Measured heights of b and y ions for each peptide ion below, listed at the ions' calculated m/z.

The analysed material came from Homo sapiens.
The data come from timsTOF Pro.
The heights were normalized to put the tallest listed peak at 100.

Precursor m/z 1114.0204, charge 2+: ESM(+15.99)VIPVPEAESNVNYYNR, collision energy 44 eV
364.117|55(b3) 463.186|100(b4) 576.270|46(b5) 942.443|50(y7) 1651.771|70(y14)

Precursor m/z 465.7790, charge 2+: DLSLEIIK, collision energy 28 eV
260.197|100(y2) 316.150|88(b3) 502.324|20(y4) 615.408|56(y5) 702.440|8(y6)

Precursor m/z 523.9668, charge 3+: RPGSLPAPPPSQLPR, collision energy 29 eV
257.161|64(y4^2+) 349.203|68(y6^2+) 385.256|26(y3) 397.730|79(y7^2+) 398.215|35(b4)
437.251|59(b9^2+) 446.256|74(y8^2+) 511.299|70(b5) 600.346|47(y5) 608.352|37(b6)
679.389|61(b7) 697.399|43(y6) 698.391|30(b14^2+) 776.441|33(b8) 794.452|100(y7)
891.505|36(y8) 962.542|33(y9)

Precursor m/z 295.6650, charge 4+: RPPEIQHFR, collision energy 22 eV
254.161|96(b2) 322.187|57(y2) 459.246|100(y3) 587.305|53(y4) 829.432|80(y6)

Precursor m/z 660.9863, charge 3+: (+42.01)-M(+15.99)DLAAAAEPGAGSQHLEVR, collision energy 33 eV
274.187|55(y2) 305.080|56(b2) 327.190|76(y5^2+) 403.230|65(y3) 418.164|70(b3)
489.201|78(b4) 516.314|35(y4) 527.275|45(y10^2+) 560.238|41(b5) 575.802|86(y11^2+)
631.276|42(b6) 640.323|36(y12^2+) 653.373|37(y5) 675.842|48(y13^2+) 702.313|24(b7)
711.360|100(y14^2+) 746.879|37(y15^2+) 781.432|62(y6) 782.397|62(y16^2+) 838.939|45(y17^2+)
868.464|49(y7) 896.453|39(y18^2+) 925.485|35(y8) 996.522|20(y9) 1053.544|23(y10)
1150.596|5(y11)

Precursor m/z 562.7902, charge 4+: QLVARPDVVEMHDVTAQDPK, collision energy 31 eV
242.150|51(b2) 244.166|100(y2) 341.218|12(b3) 359.193|22(y3) 437.219|47(y8^2+)
487.251|17(y4) 505.749|12(y9^2+) 558.288|25(y5) 571.269|68(y10^2+) 659.336|35(y6)
758.404|36(y7) 795.409|47(b14^2+) 873.431|25(y8) 1010.490|22(y9)

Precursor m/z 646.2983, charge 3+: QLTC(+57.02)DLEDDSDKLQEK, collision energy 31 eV
242.150|100(b2) 276.155|69(y2) 343.198|20(b3) 404.214|37(y3) 424.230|57(y7^2+)
481.743|33(y8^2+) 517.298|47(y4) 539.257|56(y9^2+) 603.778|61(y10^2+) 660.320|44(y11^2+)
717.833|59(y12^2+) 731.339|30(b6) 760.420|24(y6) 797.849|46(y13^2+) 831.370|46(b14^2+)
847.452|26(y7) 848.373|42(y14^2+) 860.382|23(b7) 904.915|30(y15^2+) 962.479|44(y8)
1077.506|36(y9) 1206.548|11(y10)

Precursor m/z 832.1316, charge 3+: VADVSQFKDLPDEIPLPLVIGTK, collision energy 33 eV
286.140|76(b3) 418.266|100(y4) 469.308|72(y9^2+) 600.299|58(b6) 722.851|60(b13^2+)
727.471|48(y7) 937.608|50(y9) 990.489|38(b9)

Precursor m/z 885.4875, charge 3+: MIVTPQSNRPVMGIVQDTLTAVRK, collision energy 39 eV
245.132|100(b2) 303.214|56(y2) 344.200|93(b3) 402.282|70(y3) 445.248|77(b4)
473.319|33(y4) 516.296|40(y9^2+) 542.301|50(b5) 612.332|48(b11^2+) 670.359|36(b6)
687.451|41(y6) 706.363|55(b13^2+) 762.905|81(b14^2+) 788.499|97(y7) 892.514|79(y16^2+)
903.526|46(y8) 984.506|80(b18^2+) 1027.535|8(b9) 1031.584|76(y9) 1105.607|81(y20^2+)
1130.653|45(y10) 1156.131|67(y21^2+) 1205.665|50(y22^2+)

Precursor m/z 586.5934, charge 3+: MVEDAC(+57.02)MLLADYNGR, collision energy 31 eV
231.116|74(b2) 346.183|69(y3) 509.247|72(y4) 546.223|63(b5) 624.274|86(y5)
695.311|84(y6) 706.253|52(b6) 808.395|100(y7) 837.294|41(b7) 1052.519|66(y9)

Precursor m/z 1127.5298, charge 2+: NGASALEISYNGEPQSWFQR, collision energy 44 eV
330.141|100(b4) 636.325|9(y4) 643.305|89(b7) 723.357|86(y5) 756.389|52(b8)
843.421|60(b9) 948.469|61(y7) 1006.484|49(b10) 1306.591|59(b13) 1618.734|38(b16)

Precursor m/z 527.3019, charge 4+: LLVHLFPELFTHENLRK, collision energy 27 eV
330.195|50(y5^2+) 410.758|44(b7^2+) 463.303|100(b4) 530.341|35(y4) 576.387|46(b5)
579.325|29(y9^2+) 643.846|65(y10^2+) 659.383|68(y5) 692.373|41(y11^2+) 723.455|32(b6)
765.907|53(y12^2+) 796.442|47(y6) 897.490|27(y7) 1044.558|15(y8) 1157.643|32(y9)
1286.685|33(y10)

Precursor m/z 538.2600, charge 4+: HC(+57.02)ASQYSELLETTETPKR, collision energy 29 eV
298.097|38(b2) 369.134|38(b3) 400.267|45(y3) 416.730|62(y7^2+) 417.664|55(b7^2+)
456.166|78(b4) 481.251|100(y8^2+) 501.314|42(y4) 537.793|57(y9^2+) 584.225|70(b5)
594.335|45(y10^2+) 630.357|32(y5) 702.372|51(y12^2+) 731.405|57(y6) 747.288|57(b6)
832.452|41(y7) 834.320|50(b7) 961.495|37(y8) 1074.579|42(y9)

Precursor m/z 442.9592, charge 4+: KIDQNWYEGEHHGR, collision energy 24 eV
232.140|44(y2) 318.154|38(y5^2+) 346.665|52(y6^2+) 357.213|31(b3) 369.199|100(y3)
411.186|32(y7^2+) 492.718|36(y8^2+) 506.258|37(y4) 599.315|33(b5) 635.301|23(y5)
692.322|24(y6) 764.322|20(y12^2+) 785.394|40(b6) 821.365|9(y7) 984.428|20(y8)